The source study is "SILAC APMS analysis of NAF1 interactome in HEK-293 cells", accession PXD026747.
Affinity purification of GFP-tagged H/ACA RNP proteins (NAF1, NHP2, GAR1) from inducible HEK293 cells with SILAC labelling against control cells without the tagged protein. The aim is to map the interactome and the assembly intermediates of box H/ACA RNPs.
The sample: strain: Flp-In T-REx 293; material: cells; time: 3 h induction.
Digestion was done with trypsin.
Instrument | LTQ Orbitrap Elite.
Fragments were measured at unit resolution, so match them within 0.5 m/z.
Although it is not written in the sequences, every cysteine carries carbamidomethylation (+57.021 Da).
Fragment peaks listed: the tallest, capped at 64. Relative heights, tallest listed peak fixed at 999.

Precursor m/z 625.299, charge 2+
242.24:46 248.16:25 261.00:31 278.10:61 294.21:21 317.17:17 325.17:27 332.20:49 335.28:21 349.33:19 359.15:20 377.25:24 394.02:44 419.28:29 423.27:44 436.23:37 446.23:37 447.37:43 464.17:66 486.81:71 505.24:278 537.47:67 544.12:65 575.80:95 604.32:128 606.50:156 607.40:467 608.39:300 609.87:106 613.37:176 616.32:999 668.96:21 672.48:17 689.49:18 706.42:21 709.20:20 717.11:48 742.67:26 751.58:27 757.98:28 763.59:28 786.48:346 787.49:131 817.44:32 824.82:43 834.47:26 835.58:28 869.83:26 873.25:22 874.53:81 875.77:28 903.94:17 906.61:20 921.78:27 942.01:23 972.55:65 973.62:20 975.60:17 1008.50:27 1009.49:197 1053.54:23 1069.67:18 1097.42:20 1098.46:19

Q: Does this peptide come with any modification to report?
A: Yes, record a heavy SILAC label on R10.

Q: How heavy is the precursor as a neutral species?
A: Take the m/z, subtract 1.00728, multiply what remains by 2, and you get 1248.583 Da.

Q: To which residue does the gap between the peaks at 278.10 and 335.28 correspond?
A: The gap comes to 57.18. The residue that fits is glycine (G), residue mass 57.02.

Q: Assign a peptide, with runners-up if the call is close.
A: YNGEPEHIER[+6.0201]
Reliability: 0.99
Next best: none in contention

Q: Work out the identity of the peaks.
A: 423.27 -> y3 | 786.48 -> y6 | 972.55 -> y8 | 486.81 -> y8^2 | 278.10 -> b2 | 335.28 -> b3 | 464.17 -> b4 | 261.00 -> b2-NH3 | 317.17 -> b3-H2O | 446.23 -> b4-H2O | 436.23 -> a4 | 616.32 -> prec-H2O^2 | 787.49 -> y6+i | 973.62 -> y8+i

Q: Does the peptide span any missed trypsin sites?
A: Missed sites: 0.